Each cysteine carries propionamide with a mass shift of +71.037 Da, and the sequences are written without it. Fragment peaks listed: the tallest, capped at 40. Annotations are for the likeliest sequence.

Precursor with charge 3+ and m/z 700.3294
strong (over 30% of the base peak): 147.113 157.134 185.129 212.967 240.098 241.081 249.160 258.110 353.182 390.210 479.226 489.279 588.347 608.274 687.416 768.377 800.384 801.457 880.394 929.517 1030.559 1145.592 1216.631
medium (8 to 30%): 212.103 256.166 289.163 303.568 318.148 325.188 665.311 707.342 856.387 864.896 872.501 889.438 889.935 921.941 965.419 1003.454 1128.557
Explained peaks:
147.113  y1
479.226  y4
608.274  y5
707.342  y6
965.419  y8
665.311  y11++
800.384  y14++
864.896  y15++
258.110  b2
1128.557  y10-CH4SO
768.377  y14-CH4SO++
856.387  y15-NH3++
240.098  b2-H2O
241.081  b2-NH3
353.182  b3-H2O
1003.454  b9-H2O
Candidates, best first:
* EQLEGVNHNIEEVEANM[+15.9949]K, 99%
Modifications: oxidation on M17
Mass error: +1.3 ppm
Source protein: Coiled-coil domain-containing protein 22 (CCDC22, Q1RMI8)
Taxon: Bos taurus
Neutral mass: 2097.966 Da
Likely co-fragmented peptide: AIADTGANVVVTGGR [z=2] - b2 185.129, b3 256.166, y3 289.163, y4 390.210, y5 489.279, y6 588.347, y7 687.416, y8 801.457, y9 872.501, y10 929.517, y12 1145.592, y13 1216.631

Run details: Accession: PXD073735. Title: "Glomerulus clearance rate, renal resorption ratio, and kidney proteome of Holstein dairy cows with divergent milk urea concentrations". The analysed material came from Bos taurus. Digestion enzyme: trypsin. The instrument was Q Exactive HF.